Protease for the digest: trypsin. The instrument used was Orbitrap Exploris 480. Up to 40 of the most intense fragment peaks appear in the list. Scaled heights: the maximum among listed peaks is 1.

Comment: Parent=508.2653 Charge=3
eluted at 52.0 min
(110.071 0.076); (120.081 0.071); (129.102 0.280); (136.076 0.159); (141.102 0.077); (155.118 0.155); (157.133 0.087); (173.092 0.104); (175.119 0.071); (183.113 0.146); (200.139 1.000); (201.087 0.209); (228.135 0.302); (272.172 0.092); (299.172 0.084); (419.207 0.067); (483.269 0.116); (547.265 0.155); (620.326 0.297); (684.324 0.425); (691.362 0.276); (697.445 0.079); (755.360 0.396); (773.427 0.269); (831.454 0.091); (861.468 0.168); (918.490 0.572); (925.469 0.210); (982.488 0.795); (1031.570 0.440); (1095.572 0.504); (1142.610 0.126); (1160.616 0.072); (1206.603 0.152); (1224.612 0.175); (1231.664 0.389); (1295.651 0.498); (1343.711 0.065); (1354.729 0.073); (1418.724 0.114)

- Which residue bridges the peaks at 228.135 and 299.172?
  For a gap of 71.037, the match is alanine (A), with residue mass 71.037.

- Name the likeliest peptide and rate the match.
  NIAELGGLAHQM[Oxidation]PR
Confidence in the match: confident

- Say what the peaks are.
  y1 175.12 | y2 272.17 | y3 419.21 | y4 547.27 | y5 684.32 | y6 755.36 | y8 925.47 | y9 982.49 | y10 1095.57 | y11 1224.61 | y12 1295.65 | b2 228.14 | b3 299.17 | y4-CH4SO 483.27 | y5-CH4SO 620.33 | y6-CH4SO 691.36 | y8-CH4SO 861.47 | y9-CH4SO 918.49 | y10-CH4SO 1031.57 | y11-CH4SO 1160.62 | y11-H2O 1206.60 | a2 200.14 | internal AE-CO 173.09 | internal AE 201.09 | imm(H) 110.07

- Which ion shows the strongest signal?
  That's a2 at m/z 200.139, in other words the first 2 residues (NI), charge 1+, minus CO.

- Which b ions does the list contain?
  b2 and b3.

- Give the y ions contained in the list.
  y1, y2, y3, y4, y5, y6, y8, y9, y10, y11 and y12.